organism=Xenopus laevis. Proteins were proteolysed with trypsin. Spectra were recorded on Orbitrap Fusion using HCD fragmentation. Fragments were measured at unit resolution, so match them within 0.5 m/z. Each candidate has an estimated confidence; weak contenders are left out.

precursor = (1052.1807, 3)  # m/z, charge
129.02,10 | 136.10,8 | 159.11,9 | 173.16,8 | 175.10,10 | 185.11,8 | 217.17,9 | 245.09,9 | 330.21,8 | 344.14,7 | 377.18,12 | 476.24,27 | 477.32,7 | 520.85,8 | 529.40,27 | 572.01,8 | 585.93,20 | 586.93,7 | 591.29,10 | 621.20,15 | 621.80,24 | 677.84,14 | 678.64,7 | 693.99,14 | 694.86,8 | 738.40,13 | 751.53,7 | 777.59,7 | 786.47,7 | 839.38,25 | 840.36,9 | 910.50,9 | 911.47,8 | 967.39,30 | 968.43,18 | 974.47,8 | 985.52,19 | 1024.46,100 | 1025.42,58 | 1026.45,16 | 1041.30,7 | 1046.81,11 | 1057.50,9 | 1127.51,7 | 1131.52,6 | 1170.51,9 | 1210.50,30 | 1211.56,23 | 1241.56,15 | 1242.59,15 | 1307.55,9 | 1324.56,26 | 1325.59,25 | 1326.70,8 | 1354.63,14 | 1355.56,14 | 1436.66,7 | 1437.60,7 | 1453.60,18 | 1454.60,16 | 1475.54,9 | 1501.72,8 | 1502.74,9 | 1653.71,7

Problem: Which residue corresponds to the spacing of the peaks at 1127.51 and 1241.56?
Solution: Gap 114.05: asparagine (N), residue mass 114.04.

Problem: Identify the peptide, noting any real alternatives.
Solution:
- IAPFVSHNFNNLFSLENWGGATFDVAMR (0.99)

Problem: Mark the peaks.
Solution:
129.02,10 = none | 136.10,8 = none | 159.11,9 = Imm-W | 173.16,8 = none | 175.10,10 = y1 | 185.11,8 = b2 | 217.17,9 = none | 245.09,9 = none | 330.21,8 = none | 344.14,7 = none | 377.18,12 = y3 | 476.24,27 = y4 | 477.32,7 = y4 isotope | 520.85,8 = none | 529.40,27 = none | 572.01,8 = none | 585.93,20 = none | 586.93,7 = none | 591.29,10 = y5 | 621.20,15 = none | 621.80,24 = b11++ | 677.84,14 = b12++ | 678.64,7 = none | 693.99,14 = none | 694.86,8 = none | 738.40,13 = y6 | 751.53,7 = b13++ | 777.59,7 = none | 786.47,7 = none | 839.38,25 = y7 | 840.36,9 = y7 isotope | 910.50,9 = y8 | 911.47,8 = none | 967.39,30 = y9 | 968.43,18 = y9 isotope | 974.47,8 = none | 985.52,19 = a9 | 1024.46,100 = y10 | 1025.42,58 = y10 isotope | 1026.45,16 = none | 1041.30,7 = none | 1046.81,11 = none | 1057.50,9 = b18-NH3++ or b18-H2O++ | 1127.51,7 = b10 | 1131.52,6 = none | 1170.51,9 = none | 1210.50,30 = y11 | 1211.56,23 = y11 isotope | 1241.56,15 = b11 | 1242.59,15 = none | 1307.55,9 = y12-NH3 | 1324.56,26 = y12 | 1325.59,25 = y12 isotope | 1326.70,8 = none | 1354.63,14 = b12 | 1355.56,14 = b12 isotope | 1436.66,7 = y13-NH3 | 1437.60,7 = y25++ | 1453.60,18 = y13 | 1454.60,16 = y13 isotope | 1475.54,9 = none | 1501.72,8 = b13 | 1502.74,9 = none | 1653.71,7 = y15

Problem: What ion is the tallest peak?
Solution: The ion at m/z 1024.46 is y10, corresponding to the last 10 residues (GGATFDVAMR), charge 1+.

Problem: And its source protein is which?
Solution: Pyruvate carboxylase (LOC108715122, A0A1L8GCZ4), residues 590 to 617; it is shared, with other genes numbering 1.

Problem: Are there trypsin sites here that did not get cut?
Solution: Missed cleavages: none.

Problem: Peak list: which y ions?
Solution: y1, y3, y4, y5, y6, y7, y8, y9, y10, y11, y12, y13, y15 and y25.